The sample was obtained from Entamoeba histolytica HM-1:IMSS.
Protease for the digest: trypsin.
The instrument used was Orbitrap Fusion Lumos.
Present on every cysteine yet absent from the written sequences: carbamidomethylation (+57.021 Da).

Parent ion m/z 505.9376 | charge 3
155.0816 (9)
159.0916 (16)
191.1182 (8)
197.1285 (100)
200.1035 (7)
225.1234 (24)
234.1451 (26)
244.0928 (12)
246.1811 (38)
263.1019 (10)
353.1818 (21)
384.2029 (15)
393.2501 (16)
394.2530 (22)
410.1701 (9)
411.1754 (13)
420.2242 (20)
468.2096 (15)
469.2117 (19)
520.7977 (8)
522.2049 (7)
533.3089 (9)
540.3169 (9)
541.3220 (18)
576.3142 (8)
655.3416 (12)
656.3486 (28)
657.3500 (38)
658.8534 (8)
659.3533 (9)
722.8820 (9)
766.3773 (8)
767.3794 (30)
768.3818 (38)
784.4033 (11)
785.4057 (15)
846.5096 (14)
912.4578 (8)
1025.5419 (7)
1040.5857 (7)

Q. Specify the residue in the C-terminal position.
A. K = lysine.

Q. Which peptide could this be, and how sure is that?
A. AGAFEGHSLIIWSK
Posterior probability: 99%

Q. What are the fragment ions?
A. 159.0916 (imm. W); 200.1035 (b3); 234.1451 (y2); 420.2242 (y3); 520.7977 (y9++); 533.3089 (y4); 576.3142 (y10-H2O++); 658.8534 (y11++); 659.3533 (y11++ isotope); 722.8820 (y13++); 846.5096 (y7); 1040.5857 (y9)

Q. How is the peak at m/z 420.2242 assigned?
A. m/z 420.2242 is due to y3, that is, the last 3 residues (WSK), charge 1+.

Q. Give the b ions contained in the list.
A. b3.

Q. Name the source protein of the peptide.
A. Galactose-specific adhesin light subunit, putative (EHI_049690, B1N2L3), residues 162 to 175.